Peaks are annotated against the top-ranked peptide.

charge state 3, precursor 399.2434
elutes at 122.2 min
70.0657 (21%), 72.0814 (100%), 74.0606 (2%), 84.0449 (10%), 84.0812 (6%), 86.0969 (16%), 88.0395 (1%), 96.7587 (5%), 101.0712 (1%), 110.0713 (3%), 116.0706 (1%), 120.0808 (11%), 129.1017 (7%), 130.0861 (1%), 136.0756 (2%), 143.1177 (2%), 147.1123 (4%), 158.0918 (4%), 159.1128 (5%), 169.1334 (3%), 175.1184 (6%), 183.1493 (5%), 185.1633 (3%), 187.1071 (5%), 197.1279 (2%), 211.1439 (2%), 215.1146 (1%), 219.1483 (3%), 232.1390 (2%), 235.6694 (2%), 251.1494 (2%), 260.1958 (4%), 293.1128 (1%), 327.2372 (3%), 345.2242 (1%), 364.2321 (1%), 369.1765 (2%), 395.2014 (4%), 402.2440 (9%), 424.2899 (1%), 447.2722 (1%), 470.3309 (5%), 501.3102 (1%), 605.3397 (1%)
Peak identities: {"175.1184": "y1 +R", "232.1390": "y2 +G", "345.2242": "y3 +L", "402.2440": "y4 +G", "501.3102": "y5 +V", "327.2372": "b3 +KVV", "424.2899": "b4 +P", "158.0918": "y1-NH3", "215.1146": "y2-NH3", "211.1439": "b2-NH3", "169.1334": "internal VP-CO", "197.1279": "internal VP", "369.1765": "internal PVGD", "70.0657": "P immonium", "72.0814": "V immonium", "84.0812": "K-NH3 immonium", "86.0969": "L/I immonium", "88.0395": "D immonium"}
First choice: KVVPVGDVGLGR (almost certain, 99%)
Modifications: none | Formula: C53H94N16O15 | Source protein: JmjC domain-containing protein (TRIADDRAFT_57484, B3RZK0) | Protein positions: 111-122 | Order taken from the database: K1-V3, V5-D7

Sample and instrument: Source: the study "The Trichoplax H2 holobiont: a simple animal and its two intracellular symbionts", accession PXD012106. The sample comes from Trichoplax sp. H2. Sample details: material: whole animals. Proteins were proteolysed with trypsin. MS instrument: Q Exactive | fragmentation: HCD.